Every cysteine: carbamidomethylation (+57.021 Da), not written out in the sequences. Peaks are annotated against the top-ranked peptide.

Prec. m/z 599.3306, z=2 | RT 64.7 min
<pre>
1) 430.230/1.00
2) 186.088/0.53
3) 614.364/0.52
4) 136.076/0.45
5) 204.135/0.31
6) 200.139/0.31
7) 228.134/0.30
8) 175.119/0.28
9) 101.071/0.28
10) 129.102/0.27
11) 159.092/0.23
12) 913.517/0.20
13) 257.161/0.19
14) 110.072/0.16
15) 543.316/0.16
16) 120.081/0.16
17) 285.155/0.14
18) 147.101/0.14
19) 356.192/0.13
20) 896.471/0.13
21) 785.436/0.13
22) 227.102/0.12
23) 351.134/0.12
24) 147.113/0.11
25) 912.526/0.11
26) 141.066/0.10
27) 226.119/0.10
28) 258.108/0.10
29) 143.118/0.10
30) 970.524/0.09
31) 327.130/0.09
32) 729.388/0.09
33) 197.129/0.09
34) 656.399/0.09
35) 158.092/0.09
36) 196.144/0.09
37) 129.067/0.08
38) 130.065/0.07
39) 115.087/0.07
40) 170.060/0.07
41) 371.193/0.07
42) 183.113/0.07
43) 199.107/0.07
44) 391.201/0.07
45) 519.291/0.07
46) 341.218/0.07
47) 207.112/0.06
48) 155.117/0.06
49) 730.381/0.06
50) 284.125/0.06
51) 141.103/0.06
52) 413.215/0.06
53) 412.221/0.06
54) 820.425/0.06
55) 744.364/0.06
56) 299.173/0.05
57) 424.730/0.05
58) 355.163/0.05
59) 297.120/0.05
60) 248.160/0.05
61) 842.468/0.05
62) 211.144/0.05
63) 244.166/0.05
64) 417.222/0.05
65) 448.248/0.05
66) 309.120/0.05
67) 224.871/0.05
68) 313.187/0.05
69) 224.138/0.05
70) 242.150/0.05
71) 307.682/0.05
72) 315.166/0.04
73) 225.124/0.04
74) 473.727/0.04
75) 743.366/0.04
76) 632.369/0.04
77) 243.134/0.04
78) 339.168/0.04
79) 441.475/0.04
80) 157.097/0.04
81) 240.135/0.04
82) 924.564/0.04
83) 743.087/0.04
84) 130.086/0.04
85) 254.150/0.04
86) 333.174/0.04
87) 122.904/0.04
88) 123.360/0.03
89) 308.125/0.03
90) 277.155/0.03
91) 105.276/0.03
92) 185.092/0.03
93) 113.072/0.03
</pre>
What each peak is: 147.113 (y1) | 204.135 (y2) | 333.174 (y3) | 430.230 (y4) | 543.316 (y5) | 656.399 (y6) | 785.436 (y7) | 186.088 (b3) | 285.155 (b4) | 413.215 (b5) | 129.102 (y1-18) | 130.086 (y1-17) | 315.166 (y3-18) | 412.221 (y4-18) | 896.471 (y8-17) | 448.248 (y8-18^2) | 158.092 (a3) | 257.161 (a4) | 228.134 (int GAV) | 284.125 (int PEG) | 299.173 (int AVQ) | 356.192 (int GAVQ) | 371.193 (int QEL) | 101.071 (imm. Q)
Match: GGAVQELLPEGK (high, 99%)
Modified residues: none | Molecular formula: C52H88N14O18 | Intensity explained: 42% | Backbone bonds with an ion: 9 of 11 | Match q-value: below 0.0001 | From protein: Right handed beta helix domain-containing protein (CHLRE_17g731500v5, A0A2K3CR08) | Position in protein: 692-703 | Organism: Chlamydomonas reinhardtii | Neutral mass: 1196.647 Da | Order not fixed by the main ion series: G1-A3

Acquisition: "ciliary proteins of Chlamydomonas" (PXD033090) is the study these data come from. The analysed material came from Chlamydomonas reinhardtii. Conditions of this sample: strain: 21gr (CC-1690, mt+); genotype: wild type; material: cilia. Digested with trypsin. Spectra from Q Exactive HF, fragmentation method HCD.